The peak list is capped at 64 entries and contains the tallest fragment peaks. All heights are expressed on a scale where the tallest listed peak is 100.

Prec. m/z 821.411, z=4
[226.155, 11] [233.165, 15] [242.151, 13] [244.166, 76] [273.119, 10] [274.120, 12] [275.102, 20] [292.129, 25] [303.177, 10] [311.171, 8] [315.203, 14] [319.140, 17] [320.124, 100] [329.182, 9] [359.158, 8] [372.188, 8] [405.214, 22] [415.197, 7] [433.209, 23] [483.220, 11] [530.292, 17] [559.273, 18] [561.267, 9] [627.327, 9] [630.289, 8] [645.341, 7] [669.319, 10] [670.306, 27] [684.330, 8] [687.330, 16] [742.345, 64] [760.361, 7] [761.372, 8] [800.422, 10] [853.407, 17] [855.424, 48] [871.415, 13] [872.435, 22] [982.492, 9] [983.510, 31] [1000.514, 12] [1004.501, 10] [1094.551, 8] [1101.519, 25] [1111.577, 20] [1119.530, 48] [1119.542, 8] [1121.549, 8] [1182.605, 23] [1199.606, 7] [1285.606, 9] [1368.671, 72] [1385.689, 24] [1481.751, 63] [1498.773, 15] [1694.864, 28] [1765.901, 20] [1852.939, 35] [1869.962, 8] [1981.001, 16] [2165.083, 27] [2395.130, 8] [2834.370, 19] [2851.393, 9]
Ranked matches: unknown

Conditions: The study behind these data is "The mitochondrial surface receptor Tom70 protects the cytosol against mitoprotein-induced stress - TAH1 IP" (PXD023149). Sampled organism(s): Saccharomyces cerevisiae. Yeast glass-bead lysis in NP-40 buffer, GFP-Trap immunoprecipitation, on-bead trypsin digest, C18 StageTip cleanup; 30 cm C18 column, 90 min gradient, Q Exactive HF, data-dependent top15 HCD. Experimental condition: material: cell lysate; extract: GFP-Trap immunoprecipitate. Proteolysis: trypsin. The peptides were measured on Q Exactive HF. Fragment peaks have been charge-reduced to 1+ wherever their charge could be determined.